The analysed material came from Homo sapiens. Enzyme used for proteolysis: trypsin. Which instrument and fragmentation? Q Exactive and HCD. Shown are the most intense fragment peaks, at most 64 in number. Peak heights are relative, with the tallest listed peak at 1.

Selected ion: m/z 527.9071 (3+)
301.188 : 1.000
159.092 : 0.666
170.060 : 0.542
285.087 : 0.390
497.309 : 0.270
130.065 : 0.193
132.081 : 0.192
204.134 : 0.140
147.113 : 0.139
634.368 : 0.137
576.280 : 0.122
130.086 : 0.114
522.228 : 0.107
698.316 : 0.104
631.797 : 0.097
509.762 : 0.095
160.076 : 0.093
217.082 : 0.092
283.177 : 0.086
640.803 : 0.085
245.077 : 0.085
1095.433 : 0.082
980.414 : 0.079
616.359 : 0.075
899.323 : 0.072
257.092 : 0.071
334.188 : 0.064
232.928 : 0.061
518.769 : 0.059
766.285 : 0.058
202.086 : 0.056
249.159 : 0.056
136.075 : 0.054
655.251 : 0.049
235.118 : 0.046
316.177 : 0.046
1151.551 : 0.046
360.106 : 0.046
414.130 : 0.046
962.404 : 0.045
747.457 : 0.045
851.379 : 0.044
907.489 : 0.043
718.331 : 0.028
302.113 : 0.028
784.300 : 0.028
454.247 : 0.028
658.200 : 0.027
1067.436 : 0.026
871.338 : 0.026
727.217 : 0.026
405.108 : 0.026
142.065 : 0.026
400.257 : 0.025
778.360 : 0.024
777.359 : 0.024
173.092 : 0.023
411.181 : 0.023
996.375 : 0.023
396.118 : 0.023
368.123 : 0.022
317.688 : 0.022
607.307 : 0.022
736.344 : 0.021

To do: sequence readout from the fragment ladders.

The uncharged mass of the precursor at m/z 527.9071 (3+) is 1580.699 Da.

y series, reading in from the C-terminus, initial value water plus a proton (19.018):
y1 147.113: +128.095 = K
y2 204.134: +57.021 = G
y3 301.188: +97.054 = P
y4 400.257: +99.069 = V
y5 497.309: +97.052 = P
y6 634.368: +137.059 = H
y7 747.457: +113.089 = L/I
y8 907.489: +160.032 = C(+57.02)
y10 1151.551: +244.062 = a gap that could be D + E
Between the last y ion and the whole peptide (MH+): 430.16 = an unresolved gap

Reading, N- to C-terminus: {430.16}{244.062}C(+57.02)LHPVPGK (unresolved stretches are given as masses). L is written for L/I.

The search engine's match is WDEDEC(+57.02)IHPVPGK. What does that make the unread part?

- WDE: calculated 430.149, observed 430.16
- DE: calculated 244.070, observed 244.062
Total: 1580.693 Da calculated, 1580.699 Da from the precursor.

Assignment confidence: almost certain
Ions assigned:
* 130.086 = y1-17
* 147.113 = y1
* 159.092 = imm W
* 204.134 = y2
* 217.082 = int. DE-28
* 235.118 = int. HP
* 245.077 = int. DE
* 249.159 = y5^2
* 283.177 = y3-18
* 301.188 = y3
* 302.113 = b2
* 317.688 = y6^2
* 334.188 = int. HPV
* 360.106 = int. DED
* 400.257 = y4
* 405.108 = int. DEC(+57.02)
* 411.181 = int. C(+57.02)IH
* 454.247 = y8^2
* 497.309 = y5
* 509.762 = y9-18^2
* 518.769 = y9^2
* 522.228 = precursor-17^3
* 576.280 = y10^2
* 631.797 = y11-18^2
* 634.368 = y6
* 640.803 = y11^2
* 698.316 = y12^2
* 747.457 = y7
* 907.489 = y8
* 1151.551 = y10